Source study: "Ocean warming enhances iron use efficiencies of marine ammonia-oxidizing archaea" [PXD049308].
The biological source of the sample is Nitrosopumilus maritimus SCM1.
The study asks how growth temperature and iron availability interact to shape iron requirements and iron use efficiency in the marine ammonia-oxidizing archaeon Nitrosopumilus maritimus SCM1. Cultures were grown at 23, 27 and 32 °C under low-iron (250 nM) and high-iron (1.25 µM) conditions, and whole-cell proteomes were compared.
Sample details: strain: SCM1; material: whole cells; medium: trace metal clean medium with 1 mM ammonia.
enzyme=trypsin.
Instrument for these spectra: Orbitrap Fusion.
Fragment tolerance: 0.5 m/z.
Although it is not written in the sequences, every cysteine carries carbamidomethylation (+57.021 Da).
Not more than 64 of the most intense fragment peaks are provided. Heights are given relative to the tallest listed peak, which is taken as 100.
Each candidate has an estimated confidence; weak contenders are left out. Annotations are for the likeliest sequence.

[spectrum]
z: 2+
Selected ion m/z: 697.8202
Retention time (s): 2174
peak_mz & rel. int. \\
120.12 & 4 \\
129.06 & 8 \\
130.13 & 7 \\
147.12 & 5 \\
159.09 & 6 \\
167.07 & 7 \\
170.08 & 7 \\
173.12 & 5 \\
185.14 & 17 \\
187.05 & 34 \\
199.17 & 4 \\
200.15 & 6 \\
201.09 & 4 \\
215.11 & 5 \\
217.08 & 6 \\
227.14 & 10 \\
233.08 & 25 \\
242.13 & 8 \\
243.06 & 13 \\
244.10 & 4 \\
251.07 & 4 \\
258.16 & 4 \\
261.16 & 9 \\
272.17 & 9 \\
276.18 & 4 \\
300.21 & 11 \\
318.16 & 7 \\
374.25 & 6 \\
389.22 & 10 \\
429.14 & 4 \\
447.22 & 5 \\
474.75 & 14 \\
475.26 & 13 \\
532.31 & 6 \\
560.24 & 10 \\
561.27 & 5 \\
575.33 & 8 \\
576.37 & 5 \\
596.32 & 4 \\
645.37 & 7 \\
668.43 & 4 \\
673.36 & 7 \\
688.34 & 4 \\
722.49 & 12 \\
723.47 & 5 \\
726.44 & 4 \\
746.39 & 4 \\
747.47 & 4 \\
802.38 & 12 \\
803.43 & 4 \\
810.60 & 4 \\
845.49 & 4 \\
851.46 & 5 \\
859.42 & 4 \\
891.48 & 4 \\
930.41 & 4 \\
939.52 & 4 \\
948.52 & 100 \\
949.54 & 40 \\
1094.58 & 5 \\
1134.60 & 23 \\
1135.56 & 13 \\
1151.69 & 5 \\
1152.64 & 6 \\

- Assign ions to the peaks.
  y1 = 147.12; y2 = 276.18; y3 = 389.22; y4 = 575.33; y5 = 722.49; y6 = 851.46; y7 = 948.52; y7++ = 474.75; y9 = 1134.60; b2 = 261.16; b3 = 318.16; b4 = 447.22; b6 = 673.36; y1-H2O = 129.06; y2-H2O = 258.16; b2-H2O = 243.06; b3-H2O = 300.21; b4-H2O = 429.14; b7-H2O = 802.38; a2 = 233.08; imm. F = 120.12; imm. W = 159.09; y5 isotope = 723.47; b7-H2O isotope = 803.43; y7 isotope = 949.54; y9 isotope = 1135.56

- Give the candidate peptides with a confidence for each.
  EMGEPEFWLEK
Chance of being right: 0.99
Not ruled out: nothing close